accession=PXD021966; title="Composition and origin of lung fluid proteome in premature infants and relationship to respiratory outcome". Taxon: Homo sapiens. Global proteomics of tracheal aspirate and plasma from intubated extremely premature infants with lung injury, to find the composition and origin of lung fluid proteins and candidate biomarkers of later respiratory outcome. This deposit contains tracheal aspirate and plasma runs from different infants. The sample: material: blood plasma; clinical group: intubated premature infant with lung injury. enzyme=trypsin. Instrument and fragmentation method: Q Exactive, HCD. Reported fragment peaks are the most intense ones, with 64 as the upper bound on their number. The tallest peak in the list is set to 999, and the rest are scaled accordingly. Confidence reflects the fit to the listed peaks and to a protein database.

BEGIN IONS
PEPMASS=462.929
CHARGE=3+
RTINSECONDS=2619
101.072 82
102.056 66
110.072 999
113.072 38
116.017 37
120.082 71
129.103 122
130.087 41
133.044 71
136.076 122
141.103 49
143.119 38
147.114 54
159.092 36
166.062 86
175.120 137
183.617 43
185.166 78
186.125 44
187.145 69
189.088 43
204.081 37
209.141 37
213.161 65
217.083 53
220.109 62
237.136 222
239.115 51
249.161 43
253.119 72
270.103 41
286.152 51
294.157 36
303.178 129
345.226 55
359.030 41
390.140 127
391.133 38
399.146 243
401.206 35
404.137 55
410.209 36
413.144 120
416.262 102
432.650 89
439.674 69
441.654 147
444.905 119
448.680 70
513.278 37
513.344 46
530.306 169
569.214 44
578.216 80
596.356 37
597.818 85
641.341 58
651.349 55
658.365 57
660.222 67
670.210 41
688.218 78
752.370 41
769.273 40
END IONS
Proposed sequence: [Carbamidomethyl]-KLTISEQNIQR (prob. 40%); or K[Carbamidomethyl]LTISEQNIQR (prob. 15%); or KLTISE[Carbamidomethyl]QNIQR (prob. 10%)
Precursor neutral mass: 1385.765 Da
What each peak is for the leading candidate: 101.072 = imm Q | 102.056 = imm E | 141.103 = b2-H2O 2+ | 175.120 = y1 | 186.125 = b1 | 286.152 = y2-NH3 | 303.178 = y2 | 416.262 = y3 | 513.278 = y4-NH3 | 513.344 = b4 | 530.306 = y4 | 641.341 = y5-NH3 | 658.365 = y5